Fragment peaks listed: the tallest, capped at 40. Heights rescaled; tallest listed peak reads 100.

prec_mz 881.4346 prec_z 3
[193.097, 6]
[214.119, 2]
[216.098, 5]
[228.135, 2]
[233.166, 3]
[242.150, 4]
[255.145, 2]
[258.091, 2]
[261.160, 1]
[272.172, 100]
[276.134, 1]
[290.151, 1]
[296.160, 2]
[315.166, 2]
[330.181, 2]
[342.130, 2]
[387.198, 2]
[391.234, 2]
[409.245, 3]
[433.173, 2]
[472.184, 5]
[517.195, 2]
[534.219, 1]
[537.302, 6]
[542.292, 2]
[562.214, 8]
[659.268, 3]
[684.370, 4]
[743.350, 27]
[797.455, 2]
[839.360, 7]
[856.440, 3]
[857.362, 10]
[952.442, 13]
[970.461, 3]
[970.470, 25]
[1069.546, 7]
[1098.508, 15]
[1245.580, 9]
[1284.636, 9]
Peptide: (+57.02)-YPDEPPTIQFISQVNLPC(+57.02)VDPR
Match probability: 0.75
Competing matches: none of these, 0.25
Measured neutral mass: 2641.282 Da
Fragment annotation:
272.172	y2
387.198	y3
743.350	y6
856.440	y7
970.470	y8
1069.546	y9
1284.636	y11
433.173	b3
562.214	b4
659.268	b5
857.362	b7
970.461	b8
1098.508	b9
1245.580	b10
255.145	y2-NH3
839.360	b7-H2O
952.442	b8-H2O
193.097	a1
290.151	a2
534.219	a4
214.119	internal-VN
216.098	internal-SQ
228.135	internal-QV
233.166	internal-FI-CO
242.150	internal-IQ
258.091	internal-PC(+57.02)
261.160	internal-FI
276.134	internal-QF
296.160	internal-PPT
315.166	internal-SQV
342.130	internal-PDE
409.245	internal-PPTI
472.184	internal-PC(+57.02)VD
537.302	internal-PPTIQ
684.370	internal-PPTIQF

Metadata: The sample comes from Verticillium dahliae JR2. Conditions of this sample: strain: JR2; material: mycelium; medium: potato dextrose medium; time: 5 days growth; extract: GFP-Trap pull-down eluate. For digestion, trypsin was used. Instrument = Q Exactive HF. Charge deconvolution was applied to those fragments whose charge was readable.